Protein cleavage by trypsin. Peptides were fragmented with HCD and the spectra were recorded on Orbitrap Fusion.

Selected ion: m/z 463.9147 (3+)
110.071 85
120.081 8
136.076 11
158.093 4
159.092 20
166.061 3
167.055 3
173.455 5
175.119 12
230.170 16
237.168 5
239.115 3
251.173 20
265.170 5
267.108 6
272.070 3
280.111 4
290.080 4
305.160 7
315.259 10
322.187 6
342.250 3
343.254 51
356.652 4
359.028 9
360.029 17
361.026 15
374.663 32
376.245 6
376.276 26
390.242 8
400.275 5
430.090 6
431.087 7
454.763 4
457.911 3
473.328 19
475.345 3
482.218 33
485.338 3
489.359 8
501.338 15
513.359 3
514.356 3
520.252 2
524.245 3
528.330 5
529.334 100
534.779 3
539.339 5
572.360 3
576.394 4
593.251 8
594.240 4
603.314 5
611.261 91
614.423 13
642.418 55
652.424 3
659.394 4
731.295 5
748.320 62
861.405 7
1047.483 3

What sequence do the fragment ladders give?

A precursor at m/z 463.9147 with charge 3+ means a neutral mass of 1388.722 Da.

From the C-terminus, the y series, with water plus one proton (19.018) as its origin:
y1 175.119: +156.101 = R
y2 322.187: +147.068 = F
y3 482.218: +160.031 = C(+57.02)
y4 611.261: +129.043 = E
y5 748.320: +137.059 = H
y6 861.405: +113.085 = L/I
y7 1047.483: +186.078 = W
From: last y ion; to: whole peptide (MH+); difference: 342.25 = L/I with the terminal +229.16

b ions: N-terminus first, starting mass one proton (1.007):
b1 343.254: +342.247 = L/I with the terminal +229.16
b2 529.334: +186.080 = W
b3 642.418: +113.084 = L/I

With a calculated mass of 1388.723 Da, (tmt)-LWIHEC(cam)FR is the matched peptide. Caveat: nothing in these steps tells L from I.

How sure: confident, 99%
Assignments: 529.33 (b2) | 611.26 (y4) | 110.07 (imm H) | 748.32 (y5) | 642.42 (b3) | 343.25 (b1) | 482.22 (y3) | 374.66 (y5^2) | 159.09 (imm W) | 230.17 (whole tag) | 501.34 (a2) | 614.42 (a3) | 175.12 (y1) | 315.26 (a1) | 120.08 (imm F) | 593.25 (y4-18) | 390.24 (b4^2) | 861.41 (y6) | 305.16 (y2-17) | 322.19 (y2) | 267.11 (internal-HE) | 731.30 (y5-17) | 454.76 (b5^2) | 158.09 (y1-17) | 290.08 (internal-EC(cam)) | 594.24 (y4-17) | 272.07 (internal-EC(cam)-18) | 239.12 (internal-HE-28) | 457.91 (precursor-18^3) | 534.78 (b6^2) | 524.25 (y7^2) | 1047.48 (y7)